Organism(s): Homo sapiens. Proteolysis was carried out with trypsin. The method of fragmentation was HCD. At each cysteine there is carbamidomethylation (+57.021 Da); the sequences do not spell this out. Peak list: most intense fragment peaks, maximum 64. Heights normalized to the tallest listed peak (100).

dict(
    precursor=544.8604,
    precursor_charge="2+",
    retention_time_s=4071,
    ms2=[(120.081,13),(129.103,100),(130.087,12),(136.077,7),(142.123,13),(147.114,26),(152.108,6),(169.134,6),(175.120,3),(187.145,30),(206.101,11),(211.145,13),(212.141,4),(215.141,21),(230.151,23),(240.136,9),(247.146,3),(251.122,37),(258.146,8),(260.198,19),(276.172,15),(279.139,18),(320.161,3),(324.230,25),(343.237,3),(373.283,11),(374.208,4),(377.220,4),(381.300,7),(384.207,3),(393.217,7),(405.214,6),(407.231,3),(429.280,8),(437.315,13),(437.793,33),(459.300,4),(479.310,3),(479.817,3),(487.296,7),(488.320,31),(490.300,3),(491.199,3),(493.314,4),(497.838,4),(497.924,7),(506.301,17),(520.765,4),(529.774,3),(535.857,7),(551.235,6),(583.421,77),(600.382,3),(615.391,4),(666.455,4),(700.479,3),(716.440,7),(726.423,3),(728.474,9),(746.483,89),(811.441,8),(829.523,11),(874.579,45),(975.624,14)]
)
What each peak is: 129.103 (y(1)-18) | 746.483 (y(6)) | 583.421 (y(5)) | 874.579 (y(7)) | 437.793 (y(7)^2+) | 488.320 (y(8)^2+) | 187.145 (a(2)) | 147.114 (y(1)) | 324.230 (int. PLL) | 230.151 (int. TK) | 215.141 (b(2)) | 260.198 (y(2)) | 506.301 (b(4)) | 975.624 (y(8)) | 437.315 (int. PLLL) | 211.145 (int. PL) | 130.087 (y(1)-17) | 373.283 (y(3)) | 829.523 (b(7)) | 429.280 (y(7)-17^2+) | 716.440 (b(6)) | 393.217 (int. TKY) | 136.077 (Y immonium) | 535.857 (p-18^2+) | 487.296 (int. YPLL) | 374.208 (int. YPL) | 212.141 (int. TK-18) | 479.310 (y(8)-18^2+) | 343.237 (b(3))
Ranked matches:
1. LTKYPLLLK (99%)
Modified residues: none
Elemental formula: C54H93N11O12
Theoretical neutral mass: 1087.7005 Da
Precursor error: +5.3 ppm
Explained intensity: 73%
Backbone bonds with an ion: 7 of 8
Organism: Homo sapiens
Precursor neutral mass: 1087.706 Da
Order not fixed by the main ion series: P5-L6